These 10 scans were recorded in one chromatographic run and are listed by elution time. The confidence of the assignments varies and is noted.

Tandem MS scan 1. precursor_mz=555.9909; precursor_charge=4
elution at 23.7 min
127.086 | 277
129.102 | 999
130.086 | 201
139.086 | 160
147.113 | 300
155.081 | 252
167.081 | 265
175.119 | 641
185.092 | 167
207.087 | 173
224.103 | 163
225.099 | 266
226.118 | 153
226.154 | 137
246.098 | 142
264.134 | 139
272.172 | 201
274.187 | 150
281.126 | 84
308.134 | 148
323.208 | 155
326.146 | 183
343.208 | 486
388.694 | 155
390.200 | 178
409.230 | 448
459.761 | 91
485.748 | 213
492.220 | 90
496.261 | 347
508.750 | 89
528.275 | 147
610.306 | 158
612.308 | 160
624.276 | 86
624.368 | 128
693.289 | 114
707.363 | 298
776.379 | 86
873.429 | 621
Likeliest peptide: HSTPSNSSNPSGPPS(+79.97)PNSPHR
How sure: very strong, 99%
Competing matches: none
Peak labels:
127.086 | 277 = int(GP-CO)
129.102 | 999 = unknown
130.086 | 201 = unknown
139.086 | 160 = unknown
147.113 | 300 = unknown
155.081 | 252 = int(GP)
167.081 | 265 = int(PS-H2O)
175.119 | 641 = y1
185.092 | 167 = int(PS)
207.087 | 173 = b2-H2O
224.103 | 163 = unknown
225.099 | 266 = b2
226.118 | 153 = unknown
226.154 | 137 = unknown
246.098 | 142 = unknown
264.134 | 139 = unknown
272.172 | 201 = unknown
274.187 | 150 = unknown
281.126 | 84 = unknown
308.134 | 148 = b3-H2O
323.208 | 155 = unknown
326.146 | 183 = b3
343.208 | 486 = unknown
388.694 | 155 = y7-H3PO4++
390.200 | 178 = unknown
409.230 | 448 = y3
459.761 | 91 = unknown
485.748 | 213 = y9-H3PO4++
492.220 | 90 = b5-H2O
496.261 | 347 = y4
508.750 | 89 = unknown
528.275 | 147 = unknown
610.306 | 158 = y5
612.308 | 160 = unknown
624.276 | 86 = b6
624.368 | 128 = unknown
693.289 | 114 = b7-H2O
707.363 | 298 = y6
776.379 | 86 = y7-H3PO4
873.429 | 621 = y8-H3PO4

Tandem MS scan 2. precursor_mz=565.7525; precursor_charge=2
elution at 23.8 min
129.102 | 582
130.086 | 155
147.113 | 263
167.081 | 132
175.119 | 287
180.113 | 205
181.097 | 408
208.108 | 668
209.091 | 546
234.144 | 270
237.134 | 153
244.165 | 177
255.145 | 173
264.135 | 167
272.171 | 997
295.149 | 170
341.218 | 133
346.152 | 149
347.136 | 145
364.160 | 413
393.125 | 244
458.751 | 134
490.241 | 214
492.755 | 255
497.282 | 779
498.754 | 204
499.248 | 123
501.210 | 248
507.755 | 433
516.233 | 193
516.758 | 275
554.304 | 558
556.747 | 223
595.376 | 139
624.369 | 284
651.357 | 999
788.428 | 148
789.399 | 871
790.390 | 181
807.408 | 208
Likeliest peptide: QPSS(+79.97)PGPQPR
How sure: strong, 85%
Competing matches: QPS(+79.97)SPGPQPR [very weak, 15%]
The site of the modification is ambiguous.
Peak labels (best match):
129.102 | 582 = unknown
130.086 | 155 = unknown
147.113 | 263 = unknown
167.081 | 132 = unknown
175.119 | 287 = y1
180.113 | 205 = unknown
181.097 | 408 = unknown
208.108 | 668 = b2-H2O
209.091 | 546 = b2-NH3
234.144 | 270 = unknown
237.134 | 153 = unknown
244.165 | 177 = unknown
255.145 | 173 = y2-NH3
264.135 | 167 = unknown
272.171 | 997 = y2
295.149 | 170 = unknown
341.218 | 133 = unknown
346.152 | 149 = unknown
347.136 | 145 = unknown
364.160 | 413 = unknown
393.125 | 244 = unknown
458.751 | 134 = unknown
490.241 | 214 = unknown
492.755 | 255 = unknown
497.282 | 779 = y4
498.754 | 204 = unknown
499.248 | 123 = unknown
501.210 | 248 = unknown
507.755 | 433 = unknown
516.233 | 193 = unknown
516.758 | 275 = precursor-H3PO4++
554.304 | 558 = y5
556.747 | 223 = precursor-H2O++
595.376 | 139 = unknown
624.369 | 284 = unknown
651.357 | 999 = y6
788.428 | 148 = unknown
789.399 | 871 = unknown
790.390 | 181 = unknown
807.408 | 208 = y8-H3PO4

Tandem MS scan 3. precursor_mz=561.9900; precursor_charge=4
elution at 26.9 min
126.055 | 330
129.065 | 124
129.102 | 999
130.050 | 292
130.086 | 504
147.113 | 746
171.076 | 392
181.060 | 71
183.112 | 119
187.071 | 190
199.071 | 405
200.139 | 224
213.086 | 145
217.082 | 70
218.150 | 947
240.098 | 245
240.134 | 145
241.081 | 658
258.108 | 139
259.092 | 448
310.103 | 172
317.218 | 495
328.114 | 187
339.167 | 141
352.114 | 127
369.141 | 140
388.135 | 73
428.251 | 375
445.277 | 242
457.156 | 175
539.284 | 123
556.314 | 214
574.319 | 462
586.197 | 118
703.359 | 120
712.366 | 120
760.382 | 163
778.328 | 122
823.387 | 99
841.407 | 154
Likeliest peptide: ESEEEEKKEES(+79.97)AGEEQVAK
How sure: moderate, 65%
Competing matches: ES(+79.97)EEEEKKEESAGEEQVAK [very weak, 25%]
The site of the modification is ambiguous.
Peak labels (best match):
126.055 | 330 = unknown
129.065 | 124 = int(AG)
129.102 | 999 = y1-H2O
130.050 | 292 = unknown
130.086 | 504 = y1-NH3
147.113 | 746 = y1
171.076 | 392 = unknown
181.060 | 71 = unknown
183.112 | 119 = unknown
187.071 | 190 = int(GE)
199.071 | 405 = b2-H2O
200.139 | 224 = y2-H2O
213.086 | 145 = unknown
217.082 | 70 = b2
218.150 | 947 = y2
240.098 | 245 = int(EQ-H2O)
240.134 | 145 = unknown
241.081 | 658 = int(EE-H2O)
258.108 | 139 = int(EQ)
259.092 | 448 = int(EE)
310.103 | 172 = unknown
317.218 | 495 = y3
328.114 | 187 = b3-H2O
339.167 | 141 = unknown
352.114 | 127 = unknown
369.141 | 140 = unknown
388.135 | 73 = int(EEE)
428.251 | 375 = y4-NH3
445.277 | 242 = y4
457.156 | 175 = b4-H2O
539.284 | 123 = unknown
556.314 | 214 = y5-H2O
574.319 | 462 = y5
586.197 | 118 = b5-H2O
703.359 | 120 = y6
712.366 | 120 = unknown
760.382 | 163 = y7
778.328 | 122 = unknown
823.387 | 99 = unknown
841.407 | 154 = unknown

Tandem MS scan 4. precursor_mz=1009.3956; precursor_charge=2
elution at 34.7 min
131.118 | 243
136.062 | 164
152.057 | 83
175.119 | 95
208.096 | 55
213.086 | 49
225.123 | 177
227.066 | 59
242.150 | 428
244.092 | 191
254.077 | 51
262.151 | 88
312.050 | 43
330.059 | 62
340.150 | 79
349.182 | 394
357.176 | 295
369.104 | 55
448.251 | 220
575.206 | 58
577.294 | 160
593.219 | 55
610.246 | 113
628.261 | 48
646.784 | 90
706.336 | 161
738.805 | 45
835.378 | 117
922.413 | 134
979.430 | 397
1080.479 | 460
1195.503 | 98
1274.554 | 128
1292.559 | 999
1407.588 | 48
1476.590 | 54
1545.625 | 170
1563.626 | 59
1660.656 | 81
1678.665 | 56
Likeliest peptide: LQDSS(+79.97)DPDTGSEEEVSSR
How sure: strong, 95%
Competing matches: LQDS(+79.97)SDPDTGSEEEVSSR [very weak, 5%]
The site of the modification is ambiguous.
Peak labels (best match):
131.118 | 243 = unknown
136.062 | 164 = unknown
152.057 | 83 = unknown
175.119 | 95 = y1
208.096 | 55 = unknown
213.086 | 49 = int(DP)
225.123 | 177 = b2-NH3
227.066 | 59 = unknown
242.150 | 428 = b2
244.092 | 191 = int(QD)
254.077 | 51 = unknown
262.151 | 88 = y2
312.050 | 43 = unknown
330.059 | 62 = unknown
340.150 | 79 = b3-NH3
349.182 | 394 = y3
357.176 | 295 = b3
369.104 | 55 = unknown
448.251 | 220 = y4
575.206 | 58 = unknown
577.294 | 160 = y5
593.219 | 55 = unknown
610.246 | 113 = unknown
628.261 | 48 = b6-H3PO4
646.784 | 90 = y12++
706.336 | 161 = y6
738.805 | 45 = y14-H3PO4++
835.378 | 117 = y7
922.413 | 134 = y8
979.430 | 397 = y9
1080.479 | 460 = y10
1195.503 | 98 = y11
1274.554 | 128 = y12-H2O
1292.559 | 999 = y12
1407.588 | 48 = y13
1476.590 | 54 = unknown
1545.625 | 170 = unknown
1563.626 | 59 = y15-H3PO4
1660.656 | 81 = unknown
1678.665 | 56 = y16-H3PO4

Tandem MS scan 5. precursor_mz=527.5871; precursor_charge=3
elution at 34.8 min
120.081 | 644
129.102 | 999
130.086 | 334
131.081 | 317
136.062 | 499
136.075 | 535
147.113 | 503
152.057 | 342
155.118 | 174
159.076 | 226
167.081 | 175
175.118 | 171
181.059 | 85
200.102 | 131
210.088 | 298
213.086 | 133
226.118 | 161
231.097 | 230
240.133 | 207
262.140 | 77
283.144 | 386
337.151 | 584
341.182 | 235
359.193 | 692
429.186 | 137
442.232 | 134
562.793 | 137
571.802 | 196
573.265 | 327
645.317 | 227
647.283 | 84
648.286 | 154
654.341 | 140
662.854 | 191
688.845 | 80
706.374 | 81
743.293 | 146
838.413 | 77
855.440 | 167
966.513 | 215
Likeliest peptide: ASS(+79.97)LSRPWEKPDK
How sure: strong, 95%
Competing matches: ASSLS(+79.97)RPWEKPDK [very weak, 5%]
The site of the modification is ambiguous.
Peak labels (best match):
120.081 | 644 = unknown
129.102 | 999 = y1-H2O
130.086 | 334 = y1-NH3
131.081 | 317 = a2
136.062 | 499 = unknown
136.075 | 535 = unknown
147.113 | 503 = y1
152.057 | 342 = unknown
155.118 | 174 = unknown
159.076 | 226 = b2
167.081 | 175 = unknown
175.118 | 171 = unknown
181.059 | 85 = unknown
200.102 | 131 = unknown
210.088 | 298 = unknown
213.086 | 133 = unknown
226.118 | 161 = unknown
231.097 | 230 = unknown
240.133 | 207 = unknown
262.140 | 77 = y2
283.144 | 386 = unknown
337.151 | 584 = unknown
341.182 | 235 = b4-H3PO4
359.193 | 692 = y3
429.186 | 137 = unknown
442.232 | 134 = unknown
562.793 | 137 = b10-H3PO4++
571.802 | 196 = y9++
573.265 | 327 = unknown
645.317 | 227 = unknown
647.283 | 84 = unknown
648.286 | 154 = unknown
654.341 | 140 = unknown
662.854 | 191 = y11-H3PO4++
688.845 | 80 = unknown
706.374 | 81 = y12-H3PO4++
743.293 | 146 = unknown
838.413 | 77 = unknown
855.440 | 167 = unknown
966.513 | 215 = unknown

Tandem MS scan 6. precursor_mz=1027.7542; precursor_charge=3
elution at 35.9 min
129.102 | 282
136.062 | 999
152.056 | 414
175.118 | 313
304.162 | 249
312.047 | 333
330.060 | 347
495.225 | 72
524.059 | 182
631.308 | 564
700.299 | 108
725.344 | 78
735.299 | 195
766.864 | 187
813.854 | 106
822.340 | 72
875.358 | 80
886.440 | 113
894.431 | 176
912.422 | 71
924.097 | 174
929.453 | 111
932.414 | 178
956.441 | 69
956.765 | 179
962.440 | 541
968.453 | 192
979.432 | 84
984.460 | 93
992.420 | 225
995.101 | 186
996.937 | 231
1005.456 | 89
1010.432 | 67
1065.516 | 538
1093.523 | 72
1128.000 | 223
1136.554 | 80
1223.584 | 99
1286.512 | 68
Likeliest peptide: DEPSRDEPSQEAERAPS(+79.97)QPPS(+79.97)PTEER
How sure: strong, 85%
Competing matches: something else [very weak, 15%]
Peak labels:
129.102 | 282 = unknown
136.062 | 999 = unknown
152.056 | 414 = unknown
175.118 | 313 = y1
304.162 | 249 = y2
312.047 | 333 = unknown
330.060 | 347 = unknown
495.225 | 72 = unknown
524.059 | 182 = unknown
631.308 | 564 = y5
700.299 | 108 = b6
725.344 | 78 = unknown
735.299 | 195 = unknown
766.864 | 187 = unknown
813.854 | 106 = b14++
822.340 | 72 = unknown
875.358 | 80 = unknown
886.440 | 113 = unknown
894.431 | 176 = y8-H3PO4
912.422 | 71 = unknown
924.097 | 174 = unknown
929.453 | 111 = unknown
932.414 | 178 = b17-H3PO4++
956.441 | 69 = unknown
956.765 | 179 = unknown
962.440 | 541 = unknown
968.453 | 192 = unknown
979.432 | 84 = unknown
984.460 | 93 = unknown
992.420 | 225 = y8
995.101 | 186 = precursor-H3PO4+++
996.937 | 231 = unknown
1005.456 | 89 = unknown
1010.432 | 67 = unknown
1065.516 | 538 = unknown
1093.523 | 72 = unknown
1128.000 | 223 = unknown
1136.554 | 80 = unknown
1223.584 | 99 = unknown
1286.512 | 68 = unknown

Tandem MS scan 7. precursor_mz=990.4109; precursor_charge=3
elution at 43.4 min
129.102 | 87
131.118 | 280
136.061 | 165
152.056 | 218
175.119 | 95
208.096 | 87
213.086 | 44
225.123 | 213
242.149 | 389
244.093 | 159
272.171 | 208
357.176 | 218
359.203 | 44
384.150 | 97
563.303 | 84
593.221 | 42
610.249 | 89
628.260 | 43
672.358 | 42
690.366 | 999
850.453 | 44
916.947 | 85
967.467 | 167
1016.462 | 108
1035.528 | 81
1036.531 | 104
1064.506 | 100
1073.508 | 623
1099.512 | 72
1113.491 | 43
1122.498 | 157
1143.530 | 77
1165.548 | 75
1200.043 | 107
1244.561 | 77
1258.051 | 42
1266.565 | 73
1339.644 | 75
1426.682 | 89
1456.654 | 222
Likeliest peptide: LQDS(+79.97)SDPDTGSEEEVSSRLS(+79.97)PPHSPR
How sure: very weak, 35%
Competing matches: LQDSS(+79.97)DPDTGSEEEVSSRLS(+79.97)PPHSPR [very weak, 30%]; something else [very weak, 35%]
The site of the modification is ambiguous.
Peak labels (best match):
129.102 | 87 = unknown
131.118 | 280 = unknown
136.061 | 165 = unknown
152.056 | 218 = unknown
175.119 | 95 = y1
208.096 | 87 = unknown
213.086 | 44 = int(DP)
225.123 | 213 = b2-NH3
242.149 | 389 = b2
244.093 | 159 = int(QD)
272.171 | 208 = y2
357.176 | 218 = b3
359.203 | 44 = y3
384.150 | 97 = unknown
563.303 | 84 = unknown
593.221 | 42 = unknown
610.249 | 89 = unknown
628.260 | 43 = b6-H3PO4
672.358 | 42 = y6-H2O
690.366 | 999 = y6
850.453 | 44 = unknown
916.947 | 85 = y17-H3PO4++
967.467 | 167 = y18-H3PO4++
1016.462 | 108 = y18++
1035.528 | 81 = unknown
1036.531 | 104 = unknown
1064.506 | 100 = unknown
1073.508 | 623 = y20-H3PO4++
1099.512 | 72 = unknown
1113.491 | 43 = y20-H2O++
1122.498 | 157 = y20++
1143.530 | 77 = unknown
1165.548 | 75 = unknown
1200.043 | 107 = unknown
1244.561 | 77 = unknown
1258.051 | 42 = unknown
1266.565 | 73 = unknown
1339.644 | 75 = unknown
1426.682 | 89 = unknown
1456.654 | 222 = unknown

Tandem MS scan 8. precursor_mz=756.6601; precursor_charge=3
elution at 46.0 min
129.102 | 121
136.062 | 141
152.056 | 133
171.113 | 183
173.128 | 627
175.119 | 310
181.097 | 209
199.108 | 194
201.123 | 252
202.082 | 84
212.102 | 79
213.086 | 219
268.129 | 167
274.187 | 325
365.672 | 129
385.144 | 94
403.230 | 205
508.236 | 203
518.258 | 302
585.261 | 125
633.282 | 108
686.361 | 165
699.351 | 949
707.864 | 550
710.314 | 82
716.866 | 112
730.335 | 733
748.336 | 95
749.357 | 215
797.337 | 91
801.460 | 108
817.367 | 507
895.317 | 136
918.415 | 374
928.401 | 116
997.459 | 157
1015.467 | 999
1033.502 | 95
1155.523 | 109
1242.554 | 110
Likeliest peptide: SLSNS(+79.97)NPDISGTPTSPDDEVR
How sure: weak, 55%
Competing matches: SLS(+79.97)NSNPDISGTPTSPDDEVR [very weak, 35%]; something else [very weak, 10%]
The site of the modification is ambiguous.
Peak labels (best match):
129.102 | 121 = unknown
136.062 | 141 = unknown
152.056 | 133 = unknown
171.113 | 183 = int(TP-CO)
173.128 | 627 = a2
175.119 | 310 = y1
181.097 | 209 = int(TP-H2O)
199.108 | 194 = int(TP)
201.123 | 252 = b2
202.082 | 84 = int(SN)
212.102 | 79 = int(NP)
213.086 | 219 = int(PD)
268.129 | 167 = unknown
274.187 | 325 = y2
365.672 | 129 = y6++
385.144 | 94 = unknown
403.230 | 205 = y3
508.236 | 203 = y9++
518.258 | 302 = y4
585.261 | 125 = b6-H3PO4
633.282 | 108 = y5
686.361 | 165 = unknown
699.351 | 949 = unknown
707.864 | 550 = unknown
710.314 | 82 = unknown
716.866 | 112 = unknown
730.335 | 733 = y6
748.336 | 95 = unknown
749.357 | 215 = unknown
797.337 | 91 = b8-H3PO4
801.460 | 108 = unknown
817.367 | 507 = y7
895.317 | 136 = b8
918.415 | 374 = y8
928.401 | 116 = unknown
997.459 | 157 = b10-H3PO4
1015.467 | 999 = y9
1033.502 | 95 = unknown
1155.523 | 109 = b12-H3PO4
1242.554 | 110 = y12-H2O

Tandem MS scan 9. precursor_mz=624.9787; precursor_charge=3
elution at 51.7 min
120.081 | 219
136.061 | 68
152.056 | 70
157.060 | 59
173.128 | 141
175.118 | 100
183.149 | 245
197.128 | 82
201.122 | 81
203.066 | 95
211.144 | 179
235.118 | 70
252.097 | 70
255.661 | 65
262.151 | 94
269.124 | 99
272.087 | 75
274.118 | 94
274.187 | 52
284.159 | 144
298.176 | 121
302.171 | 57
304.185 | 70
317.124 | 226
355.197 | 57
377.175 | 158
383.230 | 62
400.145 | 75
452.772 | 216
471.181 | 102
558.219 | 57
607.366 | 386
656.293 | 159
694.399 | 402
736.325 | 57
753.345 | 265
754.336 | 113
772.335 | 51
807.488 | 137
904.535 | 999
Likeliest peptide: SDS(+79.97)QASLTVPLSPHVVR
How sure: moderate, 70%
Competing matches: SDSQAS(+79.97)LTVPLSPHVVR [very weak, 15%]; S(+79.97)DSQASLTVPLSPHVVR [very weak, 10%]; SDSQASLT(+79.97)VPLSPHVVR [very weak, 5%]
The site of the modification is ambiguous.
Peak labels (best match):
120.081 | 219 = unknown
136.061 | 68 = unknown
152.056 | 70 = unknown
157.060 | 59 = unknown
173.128 | 141 = int(SL-CO)
175.118 | 100 = y1
183.149 | 245 = int(PL-CO)
197.128 | 82 = int(VP)
201.122 | 81 = int(SL)
203.066 | 95 = b2
211.144 | 179 = int(PL)
235.118 | 70 = int(PH)
252.097 | 70 = unknown
255.661 | 65 = y4++
262.151 | 94 = unknown
269.124 | 99 = unknown
272.087 | 75 = b3-H3PO4
274.118 | 94 = unknown
274.187 | 52 = y2
284.159 | 144 = int(SLT-H2O)
298.176 | 121 = int(TVP)
302.171 | 57 = int(SLT)
304.185 | 70 = y5++
317.124 | 226 = unknown
355.197 | 57 = unknown
377.175 | 158 = unknown
383.230 | 62 = unknown
400.145 | 75 = b4-H3PO4
452.772 | 216 = y8++
471.181 | 102 = b5-H3PO4
558.219 | 57 = b6-H3PO4
607.366 | 386 = y5
656.293 | 159 = unknown
694.399 | 402 = y6
736.325 | 57 = unknown
753.345 | 265 = unknown
754.336 | 113 = unknown
772.335 | 51 = unknown
807.488 | 137 = y7
904.535 | 999 = y8

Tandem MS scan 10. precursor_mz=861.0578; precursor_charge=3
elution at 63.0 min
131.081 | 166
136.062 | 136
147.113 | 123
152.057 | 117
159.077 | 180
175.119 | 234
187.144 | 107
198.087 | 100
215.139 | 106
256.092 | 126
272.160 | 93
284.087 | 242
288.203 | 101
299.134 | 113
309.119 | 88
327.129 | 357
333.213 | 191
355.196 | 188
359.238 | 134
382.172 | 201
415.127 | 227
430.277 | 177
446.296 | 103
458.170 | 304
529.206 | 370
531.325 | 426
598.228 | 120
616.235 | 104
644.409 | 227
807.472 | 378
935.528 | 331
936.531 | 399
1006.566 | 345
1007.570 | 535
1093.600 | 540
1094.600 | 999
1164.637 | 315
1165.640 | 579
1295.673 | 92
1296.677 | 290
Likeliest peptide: SALTLSLDSS(+79.97)PKSDEES(+79.97)EVISVK
How sure: very weak, 15%
Competing matches: SALTLS(+79.97)LDSSPKSDEES(+79.97)EVISVK [very weak, 10%]; SALTLSLDSSPKS(+79.97)DEES(+79.97)EVISVK [very weak, 5%]; something else [moderate, 70%]
The site of the modification is ambiguous.
Peak labels (best match):
131.081 | 166 = a2
136.062 | 136 = unknown
147.113 | 123 = y1
152.057 | 117 = unknown
159.077 | 180 = b2
175.119 | 234 = unknown
187.144 | 107 = unknown
198.087 | 100 = unknown
215.139 | 106 = y4-NH3++
256.092 | 126 = unknown
272.160 | 93 = b3
284.087 | 242 = unknown
288.203 | 101 = unknown
299.134 | 113 = unknown
309.119 | 88 = unknown
327.129 | 357 = unknown
333.213 | 191 = y3
355.196 | 188 = b4-H2O
359.238 | 134 = unknown
382.172 | 201 = unknown
415.127 | 227 = unknown
430.277 | 177 = unknown
446.296 | 103 = y4
458.170 | 304 = unknown
529.206 | 370 = unknown
531.325 | 426 = unknown
598.228 | 120 = unknown
616.235 | 104 = unknown
644.409 | 227 = unknown
807.472 | 378 = unknown
935.528 | 331 = unknown
936.531 | 399 = unknown
1006.566 | 345 = unknown
1007.570 | 535 = unknown
1093.600 | 540 = unknown
1094.600 | 999 = unknown
1164.637 | 315 = unknown
1165.640 | 579 = unknown
1295.673 | 92 = unknown
1296.677 | 290 = unknown

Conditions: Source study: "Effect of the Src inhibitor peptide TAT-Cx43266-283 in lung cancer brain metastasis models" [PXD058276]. Species sampled: Mus musculus. The study tests whether the Src inhibitor peptide TAT-Cx43266-283 acts against lung cancer brain metastasis, using cancer stem cells from the murine LLC lung cancer line in vitro and as intracranial implants in immunocompetent mice. Phosphoproteomics of cells or brain tumour tissue was used to find signalling pathways changed by the peptide. Recorded for this sample: extract: phosphopeptides (titanium dioxide enrichment). The peptides come from proteins digested with trypsin. The peptides were measured on Q Exactive.